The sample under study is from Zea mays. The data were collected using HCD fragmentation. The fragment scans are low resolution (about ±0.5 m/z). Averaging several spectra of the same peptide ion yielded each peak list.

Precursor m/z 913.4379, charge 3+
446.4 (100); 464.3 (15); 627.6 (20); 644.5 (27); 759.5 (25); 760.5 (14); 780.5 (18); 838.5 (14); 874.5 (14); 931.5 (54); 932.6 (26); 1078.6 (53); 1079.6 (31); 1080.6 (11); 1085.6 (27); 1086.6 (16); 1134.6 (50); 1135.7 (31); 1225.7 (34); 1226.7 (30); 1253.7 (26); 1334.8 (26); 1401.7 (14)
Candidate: NVVGHC(+57.02)LSTNGGGFLFFGDDVVPSSR
Conf.: very likely, 90%
Alternative assignments: n/a
Formula: C120H180N34O38S
Explained intensity: 70%
Order not shown by the fragments: N1-L7, S8-G13, F14-L15, P23-R26
Fragment ions:
m/z 446.4: y4
m/z 627.6: b13^2
m/z 644.5: y6
m/z 759.5: y7
m/z 760.5: y7+i
m/z 780.5: b7
m/z 874.5: y8
m/z 931.5: y9
m/z 932.6: y9+i
m/z 1078.6: y10
m/z 1079.6: y10+i
m/z 1225.7: y11
m/z 1226.7: y11+i
m/z 1253.7: b13